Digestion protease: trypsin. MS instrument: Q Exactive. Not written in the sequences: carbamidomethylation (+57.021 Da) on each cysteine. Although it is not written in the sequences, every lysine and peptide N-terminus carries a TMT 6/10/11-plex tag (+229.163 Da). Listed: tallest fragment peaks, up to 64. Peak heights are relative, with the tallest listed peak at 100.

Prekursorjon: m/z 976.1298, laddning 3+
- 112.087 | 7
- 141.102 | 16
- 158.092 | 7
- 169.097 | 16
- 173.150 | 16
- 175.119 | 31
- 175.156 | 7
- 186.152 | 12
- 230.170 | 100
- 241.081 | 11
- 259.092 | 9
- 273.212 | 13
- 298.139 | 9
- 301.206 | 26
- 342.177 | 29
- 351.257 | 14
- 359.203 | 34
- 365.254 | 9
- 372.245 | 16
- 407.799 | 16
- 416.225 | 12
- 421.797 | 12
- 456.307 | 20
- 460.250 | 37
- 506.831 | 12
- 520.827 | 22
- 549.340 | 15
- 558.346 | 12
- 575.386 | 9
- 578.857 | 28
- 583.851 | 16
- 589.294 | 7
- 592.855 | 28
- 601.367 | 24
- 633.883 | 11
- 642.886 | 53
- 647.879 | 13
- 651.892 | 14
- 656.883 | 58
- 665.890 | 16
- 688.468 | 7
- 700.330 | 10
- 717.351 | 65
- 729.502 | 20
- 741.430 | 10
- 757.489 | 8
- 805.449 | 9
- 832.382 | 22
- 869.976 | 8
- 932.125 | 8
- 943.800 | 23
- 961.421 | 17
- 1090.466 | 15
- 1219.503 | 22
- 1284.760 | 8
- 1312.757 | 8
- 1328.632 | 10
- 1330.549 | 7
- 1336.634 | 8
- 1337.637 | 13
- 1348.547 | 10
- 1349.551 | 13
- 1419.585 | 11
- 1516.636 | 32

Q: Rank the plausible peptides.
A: {"AAKLS[Phospho]EGSQPAEEEEDQETPSR": "95%"}

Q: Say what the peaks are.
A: cleaved tag at 230.170, y6 at 717.351, b9-98^2 at 656.883, y4 at 460.250, y3 at 359.203, y13 at 1516.636, y1 at 175.119, y3-17 at 342.177, b8-98^2 at 592.855, b1 at 301.206, y10 at 1219.503, y7 at 832.382, b6-98^2 at 520.827, b5-98^2 at 456.307, b3 at 729.502, y8 at 961.421, internal PA-28 at 141.102, b2 at 372.245, internal PA at 169.097, y9 at 1090.466, b7-98^2 at 549.340, y11 M+1 at 1349.551, a1 at 273.212, b4^2 at 421.797, internal EE-18 at 241.081, y12 at 1419.585, y11 at 1348.547, y6-17 at 700.330, internal PAE at 298.139, b3^2 at 365.254, b12-98^2 at 805.449, internal EE at 259.092, b9-98 at 1312.757, b13-98^2 at 869.976, y5 at 589.294, y11-18 at 1330.549, Imm-R-17 at 112.087, y1-17 at 158.092

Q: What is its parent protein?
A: Apoptotic chromatin condensation inducer in the nucleus (ACIN1, Q9UKV3), residues 236 to 257.

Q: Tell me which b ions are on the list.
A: b1, b2, b3 and b4.

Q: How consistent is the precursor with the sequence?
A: Compared with the calculated m/z (976.1288), the error amounts to +1.0 ppm.